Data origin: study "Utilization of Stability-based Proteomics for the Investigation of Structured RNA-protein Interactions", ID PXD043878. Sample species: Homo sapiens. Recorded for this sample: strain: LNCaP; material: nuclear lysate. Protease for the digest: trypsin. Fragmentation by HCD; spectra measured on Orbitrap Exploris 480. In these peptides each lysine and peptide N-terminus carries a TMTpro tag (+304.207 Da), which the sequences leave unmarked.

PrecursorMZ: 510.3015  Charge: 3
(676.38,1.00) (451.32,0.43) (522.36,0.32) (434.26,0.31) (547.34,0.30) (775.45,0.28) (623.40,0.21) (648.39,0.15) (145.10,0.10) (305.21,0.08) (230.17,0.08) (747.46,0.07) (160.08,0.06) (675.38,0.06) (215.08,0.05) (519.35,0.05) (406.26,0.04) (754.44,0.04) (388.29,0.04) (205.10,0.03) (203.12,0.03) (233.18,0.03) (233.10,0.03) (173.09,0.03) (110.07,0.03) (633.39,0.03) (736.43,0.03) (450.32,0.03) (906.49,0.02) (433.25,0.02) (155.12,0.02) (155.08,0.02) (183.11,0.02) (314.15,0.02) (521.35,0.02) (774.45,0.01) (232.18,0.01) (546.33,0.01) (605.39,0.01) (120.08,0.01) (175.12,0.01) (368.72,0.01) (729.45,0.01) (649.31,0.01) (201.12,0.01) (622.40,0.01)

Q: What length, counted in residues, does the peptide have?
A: 8 residues.

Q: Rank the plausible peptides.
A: ELEVMTAK
Est. probability: 99%
Lower-ranked matches: none close

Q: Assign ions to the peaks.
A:
internal TA-CO 145.10
internal TA-H2O 155.08
internal TA 173.09
internal MT-CO 205.10
internal MT-H2O 215.08
internal MT 233.10
whole tag 305.21
y4-H2O^2 368.72
a1 406.26
b1 434.26
y1 451.32
a2 519.35
y2 522.36
b2 547.34
y3-H2O 605.39
y3 623.40
a3 648.39
b3 676.38
y4-H2O 736.43
a4 747.46
y4 754.44
b4 775.45
b5 906.49

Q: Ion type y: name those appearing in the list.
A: y1, y2, y3 and y4.